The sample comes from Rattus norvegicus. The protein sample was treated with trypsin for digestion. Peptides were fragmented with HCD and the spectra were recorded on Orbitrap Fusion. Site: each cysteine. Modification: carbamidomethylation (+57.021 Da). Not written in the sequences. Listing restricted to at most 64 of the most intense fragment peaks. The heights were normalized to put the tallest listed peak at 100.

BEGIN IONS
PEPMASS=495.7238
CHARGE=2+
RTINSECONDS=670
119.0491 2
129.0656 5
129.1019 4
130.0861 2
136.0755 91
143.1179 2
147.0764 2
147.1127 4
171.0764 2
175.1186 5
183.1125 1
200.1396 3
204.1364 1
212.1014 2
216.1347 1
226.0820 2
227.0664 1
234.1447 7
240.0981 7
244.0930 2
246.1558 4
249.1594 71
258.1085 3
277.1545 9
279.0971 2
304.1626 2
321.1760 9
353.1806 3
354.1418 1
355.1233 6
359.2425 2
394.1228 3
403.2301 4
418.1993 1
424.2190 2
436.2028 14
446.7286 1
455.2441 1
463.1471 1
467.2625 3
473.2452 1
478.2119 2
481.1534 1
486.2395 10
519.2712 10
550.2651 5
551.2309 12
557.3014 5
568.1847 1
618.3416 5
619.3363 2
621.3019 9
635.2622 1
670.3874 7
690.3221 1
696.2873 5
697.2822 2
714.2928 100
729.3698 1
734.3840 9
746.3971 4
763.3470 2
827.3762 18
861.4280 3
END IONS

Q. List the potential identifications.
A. YIYDDSSK
Reliability: very high

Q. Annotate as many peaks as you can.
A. y6 (714.2928), Y immonium (136.0755), a2 (249.1594), y7 (827.3762), y4 (436.2028), y5 (551.2309), y3 (321.1760), b2 (277.1545), y2 (234.1447), y6-H2O (696.2873), y1-H2O (129.1019), y1 (147.1127), internal-YDD (394.1228), internal-YD (279.0971), y1-NH3 (130.0861), y2-H2O (216.1347), internal-YDDS (481.1534)

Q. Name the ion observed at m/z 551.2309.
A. The m/z 551.2309 peak is y5, meaning the last 5 residues (DDSSK), charge 1+.

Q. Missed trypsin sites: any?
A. Zero.